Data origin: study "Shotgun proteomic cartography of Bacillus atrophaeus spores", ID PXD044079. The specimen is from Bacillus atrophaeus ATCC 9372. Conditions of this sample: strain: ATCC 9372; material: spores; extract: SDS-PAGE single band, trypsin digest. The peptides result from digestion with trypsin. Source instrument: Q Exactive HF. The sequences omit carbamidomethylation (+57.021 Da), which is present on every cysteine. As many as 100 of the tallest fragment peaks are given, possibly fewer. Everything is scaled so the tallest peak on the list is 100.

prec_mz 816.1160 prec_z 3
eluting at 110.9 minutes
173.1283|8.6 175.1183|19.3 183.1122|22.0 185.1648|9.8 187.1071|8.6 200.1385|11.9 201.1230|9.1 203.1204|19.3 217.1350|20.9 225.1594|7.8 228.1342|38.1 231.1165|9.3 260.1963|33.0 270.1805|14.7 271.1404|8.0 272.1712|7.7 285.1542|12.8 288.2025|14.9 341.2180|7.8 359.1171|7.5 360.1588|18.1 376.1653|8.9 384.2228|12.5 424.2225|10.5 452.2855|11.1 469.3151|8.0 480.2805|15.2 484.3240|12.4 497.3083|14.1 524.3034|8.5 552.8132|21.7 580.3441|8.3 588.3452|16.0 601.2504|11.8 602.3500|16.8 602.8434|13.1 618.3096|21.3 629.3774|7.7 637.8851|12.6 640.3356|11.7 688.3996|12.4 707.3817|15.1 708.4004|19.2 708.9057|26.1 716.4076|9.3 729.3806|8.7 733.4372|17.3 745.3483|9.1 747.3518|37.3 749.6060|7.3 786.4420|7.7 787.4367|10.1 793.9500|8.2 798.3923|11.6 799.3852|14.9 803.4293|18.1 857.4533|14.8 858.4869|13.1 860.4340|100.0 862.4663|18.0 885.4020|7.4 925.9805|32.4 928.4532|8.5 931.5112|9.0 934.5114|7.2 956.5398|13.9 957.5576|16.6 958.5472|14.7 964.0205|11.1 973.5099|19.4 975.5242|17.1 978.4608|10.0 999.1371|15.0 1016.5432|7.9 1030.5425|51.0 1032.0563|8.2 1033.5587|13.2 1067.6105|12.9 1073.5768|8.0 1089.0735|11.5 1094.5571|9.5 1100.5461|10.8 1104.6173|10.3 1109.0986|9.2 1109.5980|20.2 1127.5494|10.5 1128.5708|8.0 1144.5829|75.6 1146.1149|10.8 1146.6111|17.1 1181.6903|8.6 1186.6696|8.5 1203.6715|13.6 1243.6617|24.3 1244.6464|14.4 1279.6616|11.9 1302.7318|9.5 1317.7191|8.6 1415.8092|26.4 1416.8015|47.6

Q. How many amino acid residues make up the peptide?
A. Number of residues: 23.

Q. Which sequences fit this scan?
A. GVLNLVHGAKDVVNGILENEDIK - 99%

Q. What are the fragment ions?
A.
- AK internal, 200.1385
- LN internal, 228.1342
- y2, 260.1963
- b3, 270.1805
- VNG internal, 271.1404
- NGI internal, 285.1542
- LNL internal, 341.2180
- NED internal, 359.1171
- b4, 384.2228
- a5, 469.3151
- b5-NH3, 480.2805
- b5, 497.3083
- b11++, 552.8132
- b12++, 602.3500
- y5, 618.3096
- b14++, 708.9057
- b7-NH3, 716.4076
- y13++, 729.3806
- b7, 733.4372
- y6, 747.3518
- b16++, 793.9500
- y16++, 857.4533
- y7, 860.4340
- y17++, 925.9805
- y8, 973.5099
- y18++, 975.5242
- y9, 1030.5425
- y19++, 1032.0563
- y20++, 1089.0735
- b11, 1104.6173
- y10-NH3, 1127.5494
- y10, 1144.5829
- b12-NH3, 1186.6696
- b12, 1203.6715
- y11, 1243.6617
- b13, 1302.7318
- b14, 1416.8015

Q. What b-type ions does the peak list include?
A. b3, b4, b5, b7, b11, b12, b13, b14 and b16.

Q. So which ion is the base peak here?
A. Peak at m/z 860.4340, assigned y7: the last 7 residues (LENEDIK), charge 1+.

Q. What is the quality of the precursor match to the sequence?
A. m/z calculated: 816.1149. Resulting error: +1.4 ppm.

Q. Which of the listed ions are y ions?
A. y2, y5, y6, y7, y8, y9, y10, y11, y13, y16, y17, y18, y19 and y20.